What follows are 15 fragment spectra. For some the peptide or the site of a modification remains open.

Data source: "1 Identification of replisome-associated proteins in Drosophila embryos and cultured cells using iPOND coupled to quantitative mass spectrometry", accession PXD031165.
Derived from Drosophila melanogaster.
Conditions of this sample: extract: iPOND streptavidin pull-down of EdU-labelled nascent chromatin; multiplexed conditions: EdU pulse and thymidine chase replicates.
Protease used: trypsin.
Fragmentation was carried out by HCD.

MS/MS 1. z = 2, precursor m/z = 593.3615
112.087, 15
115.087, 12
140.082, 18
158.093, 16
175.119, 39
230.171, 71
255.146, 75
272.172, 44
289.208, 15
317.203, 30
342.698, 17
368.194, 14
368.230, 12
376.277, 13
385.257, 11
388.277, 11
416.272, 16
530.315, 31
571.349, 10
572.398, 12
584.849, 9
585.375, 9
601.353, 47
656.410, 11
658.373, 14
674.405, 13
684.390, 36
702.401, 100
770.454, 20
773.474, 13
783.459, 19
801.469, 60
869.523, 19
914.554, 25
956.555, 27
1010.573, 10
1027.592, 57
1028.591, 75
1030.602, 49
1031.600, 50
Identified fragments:
m/z 175.119: y1+ +R
m/z 272.172: y2+ +P
m/z 385.257: y3+ +L
m/z 585.375: y5+ +TV
m/z 656.410: y6+ +A
m/z 770.454: y7+ +N
m/z 869.523: y8+ +V
m/z 317.203: b1+ +[TMT6plex]-S
m/z 416.272: b2+ +V
m/z 530.315: b3+ +N
m/z 601.353: b4+ +A
m/z 702.401: b5+ +T
m/z 801.469: b6+ +V
m/z 914.554: b7+ +L
m/z 158.093: y1-NH3+
m/z 255.146: y2-NH3+
m/z 368.230: y3-NH3+
m/z 684.390: b5-H2O+
m/z 783.459: b6-H2O+
m/z 289.208: a1+
m/z 388.277: a2+
m/z 674.405: a5+
m/z 773.474: a6+
m/z 584.849: parent-NH3++
m/z 112.087: immonium R-NH3
m/z 230.171: intact tag
Top candidate: [TMT6plex]-SVNATVLPR 0.99
Intensity explained: 67%
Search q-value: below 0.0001
From protein: T-complex protein 1 subunit theta (CCT8, Q7K3J0)
Position in protein: 327-335

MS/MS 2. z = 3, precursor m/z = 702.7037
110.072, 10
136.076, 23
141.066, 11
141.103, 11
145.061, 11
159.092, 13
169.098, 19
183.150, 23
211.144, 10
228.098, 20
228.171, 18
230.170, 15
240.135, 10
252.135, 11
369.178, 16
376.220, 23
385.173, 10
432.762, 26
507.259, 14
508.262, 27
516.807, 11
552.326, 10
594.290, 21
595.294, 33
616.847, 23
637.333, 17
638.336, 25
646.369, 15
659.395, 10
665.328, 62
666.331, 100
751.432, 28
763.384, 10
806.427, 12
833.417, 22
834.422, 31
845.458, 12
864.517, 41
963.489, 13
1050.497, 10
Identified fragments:
m/z 646.369: y5+
m/z 963.489: y7+ +MW
m/z 659.395: b4+
m/z 845.458: b6+ +AD
m/z 159.092: immonium W
m/z 230.170: intact tag
Top candidate: [TMT6plex]-QTSIADNAIMWPQFVR 0.90
Intensity explained: 9%
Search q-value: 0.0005
From protein: RH72958p (Dmel\CG2076, Q9VZ34)
Position in protein: 103-118

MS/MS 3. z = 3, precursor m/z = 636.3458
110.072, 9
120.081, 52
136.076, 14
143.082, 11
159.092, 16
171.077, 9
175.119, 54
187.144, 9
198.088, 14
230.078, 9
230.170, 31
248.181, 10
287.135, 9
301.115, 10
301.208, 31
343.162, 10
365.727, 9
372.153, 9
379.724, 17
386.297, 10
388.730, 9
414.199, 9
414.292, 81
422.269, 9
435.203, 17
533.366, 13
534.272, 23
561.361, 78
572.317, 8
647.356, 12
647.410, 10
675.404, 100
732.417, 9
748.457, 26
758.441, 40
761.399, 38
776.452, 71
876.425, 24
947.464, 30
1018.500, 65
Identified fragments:
m/z 175.119: y1+ +R
m/z 435.203: y3+ +ME
m/z 534.272: y4+ +V
m/z 647.356: y5+ +L
m/z 761.399: y6+ +N
m/z 876.425: y7+ +D
m/z 947.464: y8+ +A
m/z 1018.500: y9+ +A
m/z 301.208: b1+ +[TMT6plex]-A
m/z 414.292: b2+ +L
m/z 561.361: b3+ +F
m/z 675.404: b4+ +N
m/z 776.452: b5+ +T
m/z 287.135: y2-NH3+
m/z 758.441: b5-H2O+
m/z 386.297: a2+
m/z 533.366: a3+
m/z 647.410: a4+
m/z 748.457: a5+
m/z 143.082: internal AA
m/z 230.078: internal DN
m/z 301.115: internal ADN
m/z 343.162: internal DNL
m/z 372.153: internal AADN
m/z 414.199: internal ADNL
m/z 120.081: immonium F
m/z 230.170: intact tag
Top candidate: [TMT6plex]-ALFNTIAADNLVMER 0.99
Intensity explained: 86%
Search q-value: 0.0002
From protein: Telomere-associated protein RIF1 (Rif1, Q9XZ34)
Position in protein: 385-399

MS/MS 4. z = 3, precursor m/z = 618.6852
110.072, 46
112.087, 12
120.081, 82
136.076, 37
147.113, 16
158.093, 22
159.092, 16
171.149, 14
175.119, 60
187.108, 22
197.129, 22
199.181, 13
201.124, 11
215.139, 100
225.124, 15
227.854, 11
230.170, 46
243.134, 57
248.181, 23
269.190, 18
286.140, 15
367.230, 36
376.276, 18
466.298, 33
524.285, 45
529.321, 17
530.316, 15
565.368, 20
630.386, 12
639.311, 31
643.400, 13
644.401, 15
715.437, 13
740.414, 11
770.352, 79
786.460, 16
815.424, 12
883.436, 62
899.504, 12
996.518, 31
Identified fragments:
m/z 175.119: y1+ +R
m/z 530.316: b4+
m/z 643.400: b5+ +L
m/z 158.093: y1-NH3+
m/z 112.087: immonium R-NH3
m/z 159.092: immonium W
m/z 230.170: intact tag
Top candidate: [TMT6plex]-AASALAQVVVQPEWR 0.60

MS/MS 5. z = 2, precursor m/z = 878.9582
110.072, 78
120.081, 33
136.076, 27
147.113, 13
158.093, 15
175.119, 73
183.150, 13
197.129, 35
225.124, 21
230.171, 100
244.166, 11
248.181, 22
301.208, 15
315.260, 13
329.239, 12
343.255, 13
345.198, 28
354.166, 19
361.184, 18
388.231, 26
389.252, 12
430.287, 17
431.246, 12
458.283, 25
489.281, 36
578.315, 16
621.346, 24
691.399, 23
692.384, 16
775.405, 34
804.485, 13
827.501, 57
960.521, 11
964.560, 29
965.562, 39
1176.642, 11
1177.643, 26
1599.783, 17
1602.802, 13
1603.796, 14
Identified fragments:
m/z 175.119: y1+ +R
m/z 388.231: y3+ +NV
m/z 431.246: b2+ +[TMT6plex]-NS
m/z 578.315: b3+ +F
m/z 691.399: b4+ +L
m/z 804.485: b5+ +L
m/z 158.093: y1-NH3+
m/z 120.081: immonium F
m/z 136.076: immonium Y
m/z 230.171: intact tag
Top candidate: [TMT6plex]-NSFLLYSEADNVR 0.99
Intensity explained: 33%
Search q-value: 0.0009
From protein: Transcription termination factor 5, mitochondrial (mTerf5, Q9VEB4)
Position in protein: 254-266

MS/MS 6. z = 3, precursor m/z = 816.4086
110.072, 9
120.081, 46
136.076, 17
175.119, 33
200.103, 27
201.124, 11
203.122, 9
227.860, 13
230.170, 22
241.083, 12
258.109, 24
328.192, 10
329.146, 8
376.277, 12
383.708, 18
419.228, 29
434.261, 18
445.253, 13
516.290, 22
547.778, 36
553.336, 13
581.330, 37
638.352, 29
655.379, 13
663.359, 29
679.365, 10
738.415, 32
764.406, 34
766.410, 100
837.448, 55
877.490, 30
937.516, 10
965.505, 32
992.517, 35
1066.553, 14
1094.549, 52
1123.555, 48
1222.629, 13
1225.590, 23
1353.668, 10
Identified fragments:
m/z 175.119: y1+ +R
m/z 445.253: y4+ +QAA
m/z 516.290: y5+ +A
m/z 663.359: y6+ +F
m/z 764.406: y7+ +T
m/z 877.490: y8+ +L
m/z 992.517: y9+ +D
m/z 1123.555: y10+ +M
m/z 1222.629: y11+ +V
m/z 1353.668: y12+ +M
m/z 434.261: b2+ +[TMT6plex]-FG
m/z 581.330: b3+ +F
m/z 638.352: b4+ +G
m/z 766.410: b5+ +Q
m/z 837.448: b6+ +A
m/z 965.505: b7+ +Q
m/z 1094.549: b8+ +E
m/z 1225.590: b9+ +M
m/z 553.336: a3+
m/z 738.415: a5+
m/z 937.516: a7+
m/z 1066.553: a8+
m/z 200.103: internal QA
m/z 258.109: internal QE
m/z 329.146: internal AQE
m/z 120.081: immonium F
m/z 230.170: intact tag
Top candidate: [TMT6plex]-FGFGQAQEMVMDLTFAQAAR 0.99
Intensity explained: 80%
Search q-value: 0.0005

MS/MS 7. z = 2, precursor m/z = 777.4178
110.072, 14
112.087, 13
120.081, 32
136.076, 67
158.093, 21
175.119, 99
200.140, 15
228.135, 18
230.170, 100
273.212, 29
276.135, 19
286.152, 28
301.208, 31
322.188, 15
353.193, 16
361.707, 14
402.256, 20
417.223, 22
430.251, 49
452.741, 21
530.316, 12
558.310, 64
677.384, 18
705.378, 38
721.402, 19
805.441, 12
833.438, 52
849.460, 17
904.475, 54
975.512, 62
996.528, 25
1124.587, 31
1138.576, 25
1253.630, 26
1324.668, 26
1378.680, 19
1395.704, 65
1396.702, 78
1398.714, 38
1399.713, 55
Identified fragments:
m/z 175.119: y1+ +R
m/z 721.402: y6+
m/z 849.460: y7+ +Q
m/z 996.528: y8+ +F
m/z 1124.587: y9+ +Q
m/z 1253.630: y10+ +E
m/z 301.208: b1+ +[TMT6plex]-A
m/z 430.251: b2+ +E
m/z 558.310: b3+ +Q
m/z 705.378: b4+ +F
m/z 833.438: b5+ +Q
m/z 904.475: b6+ +A
m/z 975.512: b7+ +A
m/z 1138.576: b8+ +Y
m/z 158.093: y1-NH3+
m/z 286.152: y2-NH3+
m/z 273.212: a1+
m/z 402.256: a2+
m/z 530.316: a3+
m/z 677.384: a4+
m/z 805.441: a5+
m/z 276.135: internal QF
m/z 112.087: immonium R-NH3
m/z 120.081: immonium F
m/z 136.076: immonium Y
m/z 230.170: intact tag
Top candidate: [TMT6plex]-AEQFQAAYLQR 0.99
Intensity explained: 70%
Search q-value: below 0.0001

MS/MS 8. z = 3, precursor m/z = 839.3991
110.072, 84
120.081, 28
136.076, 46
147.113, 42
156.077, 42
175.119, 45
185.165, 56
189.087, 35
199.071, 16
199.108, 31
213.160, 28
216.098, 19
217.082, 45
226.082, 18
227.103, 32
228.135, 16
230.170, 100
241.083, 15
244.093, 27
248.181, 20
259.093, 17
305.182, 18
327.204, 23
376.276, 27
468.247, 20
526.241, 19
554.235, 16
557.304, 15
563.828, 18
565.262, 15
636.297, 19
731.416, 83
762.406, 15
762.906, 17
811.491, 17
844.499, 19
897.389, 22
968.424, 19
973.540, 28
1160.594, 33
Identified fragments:
m/z 156.077: y1+ +H
m/z 731.416: b5+
m/z 844.499: b6+ +L
m/z 973.540: b7+ +E
m/z 216.098: internal GAS
m/z 110.072: immonium H
m/z 230.170: intact tag
Top candidate: [TMT6plex]-LTATDLENGNNNNASTTNGASAH 0.60

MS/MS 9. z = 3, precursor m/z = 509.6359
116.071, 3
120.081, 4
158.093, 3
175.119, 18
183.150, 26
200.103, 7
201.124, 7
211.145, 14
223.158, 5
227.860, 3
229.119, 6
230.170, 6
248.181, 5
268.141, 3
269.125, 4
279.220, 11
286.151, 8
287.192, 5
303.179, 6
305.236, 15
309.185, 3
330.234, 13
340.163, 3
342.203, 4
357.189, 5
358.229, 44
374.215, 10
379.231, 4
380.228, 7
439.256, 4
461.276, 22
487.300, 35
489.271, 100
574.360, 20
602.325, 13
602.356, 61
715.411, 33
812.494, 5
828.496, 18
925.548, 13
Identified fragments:
m/z 175.119: y1+ +R
m/z 303.179: y2+ +Q
m/z 374.215: y3+ +A
m/z 487.300: y4+ +L
m/z 602.325: y5+ +D
m/z 715.411: y6+ +L
m/z 828.496: y7+ +L
m/z 925.548: y8+ +P
m/z 287.192: b1+ +[TMT6plex]-G
m/z 358.229: b2+ +A
m/z 489.271: b3+ +M
m/z 602.356: b4+ +I
m/z 812.494: b6+ +PL
m/z 158.093: y1-NH3+
m/z 286.151: y2-NH3+
m/z 357.189: y3-NH3+
m/z 330.234: a2+
m/z 461.276: a3+
m/z 574.360: a4+
m/z 183.150: internal IP-CO
m/z 200.103: internal AQ
m/z 201.124: internal LD-CO
m/z 211.145: internal IP
m/z 229.119: internal LD
m/z 342.203: internal LLD
m/z 439.256: internal PLLD
m/z 230.170: intact tag
Top candidate: [TMT6plex]-GAMIPLLDLAQR 0.99
Intensity explained: 88%
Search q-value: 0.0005
From protein: GH08937p (ND-24, Q7JYN2)
Position in protein: 97-108

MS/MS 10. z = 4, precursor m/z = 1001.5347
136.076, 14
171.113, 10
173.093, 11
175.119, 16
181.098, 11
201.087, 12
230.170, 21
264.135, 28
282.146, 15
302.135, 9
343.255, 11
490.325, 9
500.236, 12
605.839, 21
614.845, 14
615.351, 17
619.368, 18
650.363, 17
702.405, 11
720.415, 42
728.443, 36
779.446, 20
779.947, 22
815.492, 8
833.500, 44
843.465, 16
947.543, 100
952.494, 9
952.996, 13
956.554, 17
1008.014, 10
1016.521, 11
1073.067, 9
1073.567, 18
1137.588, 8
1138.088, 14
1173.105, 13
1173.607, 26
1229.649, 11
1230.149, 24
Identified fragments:
m/z 175.119: y1+ +R
m/z 728.443: y7+
m/z 843.465: y8+ +D
m/z 956.554: y9+ +I
m/z 779.446: y12++ +K[TMT6plex]ED
m/z 952.494: y15++ +C[Carbamidomethyl]AD
m/z 1016.521: y16++ +Q
m/z 1073.067: y17++ +I
m/z 1137.588: y18++ +E
m/z 1173.105: y19++ +A
m/z 1229.649: y20++ +I
m/z 343.255: b1+ +[TMT6plex]-I
m/z 490.325: b2+ +F
m/z 619.368: b3+ +E
m/z 720.415: b4+ +T
m/z 833.500: b5+ +I
m/z 947.543: b6+ +N
m/z 1008.014: y16-NH3++
m/z 702.405: b4-H2O+
m/z 815.492: b5-H2O+
m/z 171.113: internal AV
m/z 173.093: internal TA
m/z 201.087: internal AE
m/z 302.135: internal TAE
m/z 500.236: internal PTTAE
m/z 230.170: intact tag
m/z 779.947: y12++ 13C
m/z 952.996: y15++ 13C
m/z 1073.567: y17++ 13C
m/z 1138.088: y18++ 13C
m/z 1173.607: y19++ 13C
m/z 1230.149: y20++ 13C
Top candidate: [TMT6plex]-IFETINPTTAEVIAEIQC[Carbamidomethyl]ADK[TMT6plex]EDIDIAVQAAR 0.99
Intensity explained: 82%
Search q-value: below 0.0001

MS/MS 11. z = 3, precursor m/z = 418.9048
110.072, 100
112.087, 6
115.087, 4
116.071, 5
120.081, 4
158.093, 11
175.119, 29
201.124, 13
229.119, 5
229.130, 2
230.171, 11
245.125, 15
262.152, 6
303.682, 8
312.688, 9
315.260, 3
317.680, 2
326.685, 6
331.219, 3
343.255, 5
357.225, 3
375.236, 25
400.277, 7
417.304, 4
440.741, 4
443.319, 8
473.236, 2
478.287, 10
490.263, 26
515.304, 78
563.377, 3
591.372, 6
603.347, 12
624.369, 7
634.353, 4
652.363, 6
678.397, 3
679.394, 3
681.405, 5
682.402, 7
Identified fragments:
m/z 175.119: y1+ +R
m/z 262.152: y2+ +S
m/z 375.236: y3+ +I
m/z 490.263: y4+ +D
m/z 603.347: y5+ +I
m/z 343.255: b1+ +[TMT6plex]-L
m/z 400.277: b2+ +G
m/z 515.304: b3+ +D
m/z 652.363: b4+ +H
m/z 326.685: b4++
m/z 440.741: b6++ +ID
m/z 158.093: y1-NH3+
m/z 245.125: y2-NH3+
m/z 357.225: y3-H2O+
m/z 473.236: y4-NH3+
m/z 634.353: b4-H2O+
m/z 317.680: b4-H2O++
m/z 315.260: a1+
m/z 624.369: a4+
m/z 201.124: internal IS
m/z 229.119: internal ID
m/z 110.072: immonium H
m/z 112.087: immonium R-NH3
m/z 230.171: intact tag
Top candidate: [TMT6plex]-LGDHIDISR 0.99
Intensity explained: 82%
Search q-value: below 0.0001
From protein: Large ribosomal subunit protein mL39 (mRpL39, Q9VUJ0)
Position in protein: 247-255

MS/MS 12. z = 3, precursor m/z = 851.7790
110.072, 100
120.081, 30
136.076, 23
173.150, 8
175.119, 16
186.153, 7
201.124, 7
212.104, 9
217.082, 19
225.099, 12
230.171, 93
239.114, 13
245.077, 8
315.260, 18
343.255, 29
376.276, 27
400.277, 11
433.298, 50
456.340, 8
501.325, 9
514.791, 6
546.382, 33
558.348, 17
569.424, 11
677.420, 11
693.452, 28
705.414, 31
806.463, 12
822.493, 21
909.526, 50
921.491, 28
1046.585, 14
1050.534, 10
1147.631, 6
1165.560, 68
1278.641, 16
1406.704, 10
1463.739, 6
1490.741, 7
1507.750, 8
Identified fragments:
m/z 376.276: y1+ +K[TMT6plex]
m/z 433.298: y2+ +G
m/z 546.382: y3+ +L
m/z 693.452: y4+ +F
m/z 822.493: y5+ +E
m/z 909.526: y6+ +S
m/z 1046.585: y7+ +H
m/z 1147.631: y8+ +T
m/z 343.255: b1+ +[TMT6plex]-I
m/z 400.277: b2+ +G
m/z 501.325: b3+ +T
m/z 558.348: b4+ +G
m/z 705.414: b5+ +F
m/z 806.463: b6+ +T
m/z 921.491: b7+ +D
m/z 1050.534: b8+ +E
m/z 1165.560: b9+ +D
m/z 1278.641: b10+ +L
m/z 1406.704: b11+ +Q
m/z 1507.750: b12+ +T
m/z 514.791: y7-H2O++
m/z 315.260: a1+
m/z 677.420: a5+
m/z 217.082: internal TD
m/z 225.099: internal HS
m/z 239.114: internal TH
m/z 245.077: internal DE
m/z 110.072: immonium H
m/z 120.081: immonium F
m/z 230.171: intact tag
Top candidate: [TMT6plex]-IGTGFTDEDLQTHSEFLGK[TMT6plex] 0.99
Intensity explained: 89%
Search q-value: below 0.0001
From protein: DNA ligase 1 (DNAlig1, Q9W1H4)
Position in protein: 623-641

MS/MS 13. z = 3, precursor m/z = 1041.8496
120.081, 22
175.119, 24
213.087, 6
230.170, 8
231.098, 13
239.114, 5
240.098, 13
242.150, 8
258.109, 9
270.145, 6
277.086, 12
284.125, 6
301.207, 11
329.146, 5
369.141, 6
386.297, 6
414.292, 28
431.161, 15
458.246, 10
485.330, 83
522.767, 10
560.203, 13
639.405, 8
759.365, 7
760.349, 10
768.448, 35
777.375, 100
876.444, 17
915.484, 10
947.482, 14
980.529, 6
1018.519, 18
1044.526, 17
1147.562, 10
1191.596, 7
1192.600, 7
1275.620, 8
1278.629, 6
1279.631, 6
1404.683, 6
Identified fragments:
m/z 175.119: y1+ +R
m/z 777.375: y7+
m/z 876.444: y8+ +V
m/z 947.482: y9+ +A
m/z 1018.519: y10+ +A
m/z 1147.562: y11+ +E
m/z 1275.620: y12+ +Q
m/z 301.207: b1+ +[TMT6plex]-A
m/z 414.292: b2+ +I
m/z 485.330: b3+ +A
m/z 639.405: b5+ +PG
m/z 768.448: b6+ +E
m/z 915.484: b7+ +M[Oxidation]
m/z 1044.526: b8+ +E
m/z 1191.596: b9+ +F
m/z 1278.629: b10+ +S
m/z 759.365: y7-H2O+
m/z 760.349: y7-NH3+
m/z 980.529: b8-CH4SO+
m/z 386.297: a2+
m/z 213.087: internal TE-H2O
m/z 231.098: internal TE
m/z 240.098: internal QE-H2O
m/z 242.150: internal LQ
m/z 258.109: internal QE
m/z 277.086: internal EM[Oxidation]
m/z 284.125: internal PGE
m/z 329.146: internal QEA
m/z 431.161: internal PGEM[Oxidation]
m/z 560.203: internal PGEM[Oxidation]E
m/z 120.081: immonium F
m/z 230.170: intact tag
m/z 1192.600: b9+ 13C
m/z 1279.631: b10+ 13C
Top candidate: [TMT6plex]-AIAPGEM[Oxidation]EFSVTELQQEAAVPTSSTER 0.99
Intensity explained: 93%
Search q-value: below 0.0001
From protein: NADPH:adrenodoxin oxidoreductase, mitochondrial (dare, Q9V3T9)
Position in protein: 298-324

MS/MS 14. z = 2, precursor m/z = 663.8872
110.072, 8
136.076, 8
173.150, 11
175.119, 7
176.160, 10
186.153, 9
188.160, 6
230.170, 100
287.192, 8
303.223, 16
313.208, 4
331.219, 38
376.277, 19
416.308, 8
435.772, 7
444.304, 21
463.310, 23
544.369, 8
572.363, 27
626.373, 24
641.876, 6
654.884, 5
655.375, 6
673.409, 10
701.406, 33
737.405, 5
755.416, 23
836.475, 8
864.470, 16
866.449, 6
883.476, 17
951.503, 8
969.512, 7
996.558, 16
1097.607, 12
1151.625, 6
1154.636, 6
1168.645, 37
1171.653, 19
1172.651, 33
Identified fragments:
m/z 376.277: y1+ +K[TMT6plex]
m/z 463.310: y2+ +S
m/z 626.373: y3+ +Y
m/z 755.416: y4+ +E
m/z 883.476: y5+ +Q
m/z 996.558: y6+ +L
m/z 331.219: b1+ +[TMT6plex]-T
m/z 444.304: b2+ +L
m/z 572.363: b3+ +Q
m/z 701.406: b4+ +E
m/z 864.470: b5+ +Y
m/z 951.503: b6+ +S
m/z 737.405: y4-H2O+
m/z 866.449: y5-NH3+
m/z 303.223: a1+
m/z 416.308: a2+
m/z 544.369: a3+
m/z 673.409: a4+
m/z 836.475: a5+
m/z 654.884: parent-H2O++
m/z 655.375: parent-NH3++
m/z 136.076: immonium Y
m/z 230.170: intact tag
Top candidate: [TMT6plex]-TLQEYSK[TMT6plex] 0.99
Intensity explained: 69%
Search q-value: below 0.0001
From protein: IP16893p (CG34242-RA, A1A6X2)
Position in protein: 40-46

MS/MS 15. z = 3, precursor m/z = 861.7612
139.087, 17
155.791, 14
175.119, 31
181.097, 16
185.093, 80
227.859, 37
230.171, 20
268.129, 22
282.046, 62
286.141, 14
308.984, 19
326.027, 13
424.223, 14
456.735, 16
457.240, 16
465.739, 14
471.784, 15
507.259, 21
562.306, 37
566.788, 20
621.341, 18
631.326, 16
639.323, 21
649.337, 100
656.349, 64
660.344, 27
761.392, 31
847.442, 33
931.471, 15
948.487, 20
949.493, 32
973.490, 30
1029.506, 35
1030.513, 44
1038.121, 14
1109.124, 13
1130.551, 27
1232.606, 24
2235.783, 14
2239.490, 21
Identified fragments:
m/z 175.119: y1+ +R
m/z 656.349: y5+
m/z 1029.506: y10+
m/z 1130.551: y11+ +T
m/z 562.306: b4+
m/z 649.337: b5+ +S
m/z 847.442: b7+ +PT
m/z 948.487: b8+ +T
m/z 639.323: y5-NH3+
m/z 631.326: b5-H2O+
m/z 621.341: a5+
m/z 268.129: internal SPT-H2O
m/z 286.141: internal SPT
m/z 230.171: intact tag
m/z 1030.513: y10+ 13C
Top candidate: [TMT6plex]-STGSSPTTTTTTTTGGGTTPQQQR 0.90
Intensity explained: 46%
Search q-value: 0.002